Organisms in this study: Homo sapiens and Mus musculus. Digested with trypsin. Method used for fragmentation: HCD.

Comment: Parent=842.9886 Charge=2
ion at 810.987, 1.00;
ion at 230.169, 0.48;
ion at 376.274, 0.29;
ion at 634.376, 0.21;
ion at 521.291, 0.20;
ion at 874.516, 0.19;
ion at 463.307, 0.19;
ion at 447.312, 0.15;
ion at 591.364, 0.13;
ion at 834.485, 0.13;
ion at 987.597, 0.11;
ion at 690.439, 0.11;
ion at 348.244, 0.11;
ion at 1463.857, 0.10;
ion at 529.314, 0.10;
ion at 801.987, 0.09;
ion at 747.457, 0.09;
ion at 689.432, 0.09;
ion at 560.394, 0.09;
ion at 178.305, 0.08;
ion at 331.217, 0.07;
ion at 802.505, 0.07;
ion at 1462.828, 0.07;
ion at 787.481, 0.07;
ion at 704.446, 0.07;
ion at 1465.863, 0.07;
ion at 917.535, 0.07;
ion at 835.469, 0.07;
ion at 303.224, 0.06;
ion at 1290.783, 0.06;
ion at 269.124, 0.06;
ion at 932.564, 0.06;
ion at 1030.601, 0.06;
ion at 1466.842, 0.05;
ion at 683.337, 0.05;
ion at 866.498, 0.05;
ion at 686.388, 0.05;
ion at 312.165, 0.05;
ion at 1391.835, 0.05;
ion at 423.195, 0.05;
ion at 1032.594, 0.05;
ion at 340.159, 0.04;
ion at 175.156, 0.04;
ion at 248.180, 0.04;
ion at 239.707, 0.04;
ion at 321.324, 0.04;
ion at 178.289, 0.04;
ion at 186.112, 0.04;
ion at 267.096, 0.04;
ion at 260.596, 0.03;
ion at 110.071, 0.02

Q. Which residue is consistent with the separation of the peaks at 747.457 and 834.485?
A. The gap comes to 87.028. The residue that fits is serine (S), residue mass 87.032.

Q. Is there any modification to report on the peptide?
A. Yes: a TMT 6/10/11-plex tag on the N-terminus, oxidation to kynurenine on W2, oxidation on M6 and a TMT 6/10/11-plex tag on K10.

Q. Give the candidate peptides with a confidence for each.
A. [TMT6plex]-TW[Trp->Kynurenin]LLSM[Oxidation]IQSK[TMT6plex] 90%

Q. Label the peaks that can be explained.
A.
810.987 → precursor-CH4SO 2+
230.169 → cleaved tag
376.274 → y1
634.376 → b3
521.291 → b2
874.516 → y6-CH4SO
463.307 → y2
591.364 → y3
834.485 → b5
987.597 → y7-CH4SO
747.457 → b4
331.217 → b1
787.481 → y5-CH4SO
704.446 → y4
303.224 → a1

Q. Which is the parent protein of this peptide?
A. Nuclear RNA export factor 1 (Nxf1, Q99JX7, Mus musculus), residues 132 to 141.

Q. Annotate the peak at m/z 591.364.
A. Assignment for m/z 591.364: y3, i.e. the last 3 residues (QSK), charge 1+.

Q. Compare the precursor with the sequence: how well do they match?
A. Using the theoretical m/z of 842.9890, one obtains an error of -0.5 ppm.

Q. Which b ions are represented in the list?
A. b1, b2, b3, b4 and b5.